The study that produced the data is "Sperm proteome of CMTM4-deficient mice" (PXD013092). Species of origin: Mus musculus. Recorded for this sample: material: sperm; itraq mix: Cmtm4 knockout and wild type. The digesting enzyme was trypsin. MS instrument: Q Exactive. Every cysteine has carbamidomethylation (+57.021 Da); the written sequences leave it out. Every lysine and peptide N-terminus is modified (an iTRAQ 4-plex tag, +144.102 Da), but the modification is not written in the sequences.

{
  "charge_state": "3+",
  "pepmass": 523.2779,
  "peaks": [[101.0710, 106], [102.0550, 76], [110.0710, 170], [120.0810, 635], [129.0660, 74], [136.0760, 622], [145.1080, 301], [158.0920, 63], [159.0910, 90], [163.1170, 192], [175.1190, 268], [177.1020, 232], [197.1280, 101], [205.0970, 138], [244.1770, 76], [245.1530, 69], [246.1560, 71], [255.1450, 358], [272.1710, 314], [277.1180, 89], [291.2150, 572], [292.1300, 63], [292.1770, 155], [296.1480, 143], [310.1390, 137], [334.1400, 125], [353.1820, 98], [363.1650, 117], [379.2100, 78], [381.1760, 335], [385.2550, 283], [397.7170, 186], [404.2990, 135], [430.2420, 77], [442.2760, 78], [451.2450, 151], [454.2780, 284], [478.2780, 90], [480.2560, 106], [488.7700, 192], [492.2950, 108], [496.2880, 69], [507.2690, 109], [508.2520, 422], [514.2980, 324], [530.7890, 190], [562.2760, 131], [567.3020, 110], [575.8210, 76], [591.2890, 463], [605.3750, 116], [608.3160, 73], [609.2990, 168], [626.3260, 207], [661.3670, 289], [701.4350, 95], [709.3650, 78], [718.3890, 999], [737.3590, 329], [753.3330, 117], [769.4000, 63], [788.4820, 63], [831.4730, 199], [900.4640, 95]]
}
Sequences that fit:
1. FSETQIGFEIPR | secure, 99%
PTMs: only the fixed ones
Calculated monoisotopic mass: 1566.8164 Da
Precursor mass error: -2.9 ppm
Matched intensity: 56%
Protein's organism: Mus musculus
Precursor neutral mass: 1566.812 Da
Marked peaks:
ion	m/z
Imm-Q	101.07
Imm-E	102.06
Imm-F	120.08
intact tag	145.11
y1-NH3	158.09
y1	175.12
internal GF-CO	177.10
internal GF	205.10
y2-NH3	255.15
y2	272.17
internal FE	277.12
b1	292.18
internal GFE	334.14
b2	379.21
y3	385.26
a3	480.26
y4-H2O	496.29
b3	508.25
y4	514.30
y9^2+	530.79
b4-H2O	591.29
b4	609.30
y5	661.37
a5	709.37
y6	718.39
b5	737.36
y7	831.47